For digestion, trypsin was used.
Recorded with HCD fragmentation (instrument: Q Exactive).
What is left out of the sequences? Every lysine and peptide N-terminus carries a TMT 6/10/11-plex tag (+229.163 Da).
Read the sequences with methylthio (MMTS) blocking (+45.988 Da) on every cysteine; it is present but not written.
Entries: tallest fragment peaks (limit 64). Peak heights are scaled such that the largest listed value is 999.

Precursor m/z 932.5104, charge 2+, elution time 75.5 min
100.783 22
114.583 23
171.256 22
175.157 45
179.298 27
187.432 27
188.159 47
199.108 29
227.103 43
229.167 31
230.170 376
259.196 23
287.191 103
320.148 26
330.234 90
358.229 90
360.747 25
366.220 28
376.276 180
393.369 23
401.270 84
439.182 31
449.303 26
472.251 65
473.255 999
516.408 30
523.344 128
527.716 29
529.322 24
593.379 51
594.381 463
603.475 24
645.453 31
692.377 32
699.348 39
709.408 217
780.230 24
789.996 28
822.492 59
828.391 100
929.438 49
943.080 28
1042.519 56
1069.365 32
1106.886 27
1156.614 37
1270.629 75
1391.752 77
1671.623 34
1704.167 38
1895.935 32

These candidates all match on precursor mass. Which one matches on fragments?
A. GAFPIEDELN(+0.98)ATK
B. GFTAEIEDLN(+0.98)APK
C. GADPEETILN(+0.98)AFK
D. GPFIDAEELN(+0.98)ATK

Best fit: C

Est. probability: 0.99
Fragment ions: y1+ = 376.276, y2+ = 523.344, y3+ = 594.381, y4+ = 709.408, y5+ = 822.492, y10+ = 1391.752, b1+ = 287.191, b2+ = 358.229, b3+ = 473.255, b5+ = 699.348, b6+ = 828.391, b7+ = 929.438, b8+ = 1042.519, b10+ = 1270.629, y4-NH3+ = 692.377, a1+ = 259.196, a2+ = 330.234, PE-CO internal = 199.108, PE internal = 227.103, intact tag = 230.170